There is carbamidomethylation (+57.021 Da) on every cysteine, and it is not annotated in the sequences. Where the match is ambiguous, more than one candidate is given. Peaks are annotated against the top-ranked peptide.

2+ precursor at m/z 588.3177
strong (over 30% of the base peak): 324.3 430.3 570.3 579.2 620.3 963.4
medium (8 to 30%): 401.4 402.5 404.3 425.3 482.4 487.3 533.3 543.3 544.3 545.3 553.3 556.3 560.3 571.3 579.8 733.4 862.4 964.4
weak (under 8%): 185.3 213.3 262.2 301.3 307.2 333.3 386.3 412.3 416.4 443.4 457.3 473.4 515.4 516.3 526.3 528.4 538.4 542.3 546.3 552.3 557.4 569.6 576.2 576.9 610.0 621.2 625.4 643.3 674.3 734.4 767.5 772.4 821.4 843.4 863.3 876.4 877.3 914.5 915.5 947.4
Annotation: 262.2 is y2 +SR, 333.3 is y3 +A, 404.3 is y4 +A, 533.3 is y5 +E, 620.3 is y6 +S, 733.4 is y7 +L, 862.4 is y8 +E, 963.4 is y9 +T, 482.4 is y9++, 213.3 is b2 +LV, 443.4 is b4 +TE, 556.3 is b5 +L, 643.3 is b6 +S, 772.4 is b7 +E, 843.4 is b8 +A, 914.5 is b9 +A, 386.3 is y4-H2O, 425.3 is b4-H2O, 625.4 is b6-H2O, 185.3 is a2, 579.2 is precursor-H2O++, 557.4 is b5 iso1, 621.2 is y6 iso1, 734.4 is y7 iso1, 863.3 is y8 iso1, 915.5 is b9 iso1, 964.4 is y9 iso1
Interpretation: LVTELSEAASR, probability 99%
Molecular formula: C49H86N14O19
Matched intensity: 38%
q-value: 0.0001
Protein's organism: Chlamydomonas reinhardtii
Precursor neutral mass: 1174.621 Da

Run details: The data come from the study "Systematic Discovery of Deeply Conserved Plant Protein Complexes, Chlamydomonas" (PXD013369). Sample origin: Chlamydomonas reinhardtii. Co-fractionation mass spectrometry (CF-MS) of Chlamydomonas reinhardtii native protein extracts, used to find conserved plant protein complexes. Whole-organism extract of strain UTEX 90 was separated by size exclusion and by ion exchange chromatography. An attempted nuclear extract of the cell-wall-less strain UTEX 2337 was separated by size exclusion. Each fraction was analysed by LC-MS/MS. Sample conditions: run type: fraction series; material: whole cells; fraction: 50. Enzyme: trypsin. Fragmentation | CID. Expect fragment mass errors of up to 0.5 m/z.